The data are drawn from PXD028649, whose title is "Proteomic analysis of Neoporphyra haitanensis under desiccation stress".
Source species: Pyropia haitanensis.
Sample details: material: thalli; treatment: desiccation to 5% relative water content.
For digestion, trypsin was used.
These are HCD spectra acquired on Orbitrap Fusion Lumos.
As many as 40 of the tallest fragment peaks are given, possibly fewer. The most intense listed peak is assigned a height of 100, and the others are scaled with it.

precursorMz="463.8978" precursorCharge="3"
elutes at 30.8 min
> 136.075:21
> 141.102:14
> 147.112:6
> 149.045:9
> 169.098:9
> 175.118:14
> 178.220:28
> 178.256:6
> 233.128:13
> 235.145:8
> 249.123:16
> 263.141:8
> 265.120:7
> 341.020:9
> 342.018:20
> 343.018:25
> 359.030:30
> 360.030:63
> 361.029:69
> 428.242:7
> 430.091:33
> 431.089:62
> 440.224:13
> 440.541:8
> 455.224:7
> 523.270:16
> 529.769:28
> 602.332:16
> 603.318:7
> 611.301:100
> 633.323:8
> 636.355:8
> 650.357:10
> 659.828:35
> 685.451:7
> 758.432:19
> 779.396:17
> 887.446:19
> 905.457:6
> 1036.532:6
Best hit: APYEATVLYNAR with a sodium ion in place of a proton (+21.982 Da) (unlocalised)
Probability: 90%
Next best: none
Precursor neutral mass: 1388.672 Da
Interpreted peaks:
> 136.075:21 <immonium Y>
> 141.102:14 <a2+>
> 147.112:6 <none>
> 149.045:9 <none>
> 169.098:9 <b2+>
> 175.118:14 <y1+>
> 178.220:28 <none>
> 178.256:6 <none>
> 233.128:13 <none>
> 235.145:8 <none>
> 249.123:16 <none>
> 263.141:8 <none>
> 265.120:7 <none>
> 341.020:9 <none>
> 342.018:20 <none>
> 343.018:25 <none>
> 359.030:30 <none>
> 360.030:63 <none>
> 361.029:69 <none>
> 428.242:7 <none>
> 430.091:33 <none>
> 431.089:62 <none>
> 440.224:13 <y11+++>
> 440.541:8 <none>
> 455.224:7 <none>
> 523.270:16 <y4+>
> 529.769:28 <y9++>
> 602.332:16 <none>
> 603.318:7 <none>
> 611.301:100 <y10++>
> 633.323:8 <none>
> 636.355:8 <y5+>
> 650.357:10 <none>
> 659.828:35 <y11++>
> 685.451:7 <none>
> 758.432:19 <none>
> 779.396:17 <none>
> 887.446:19 <none>
> 905.457:6 <none>
> 1036.532:6 <none>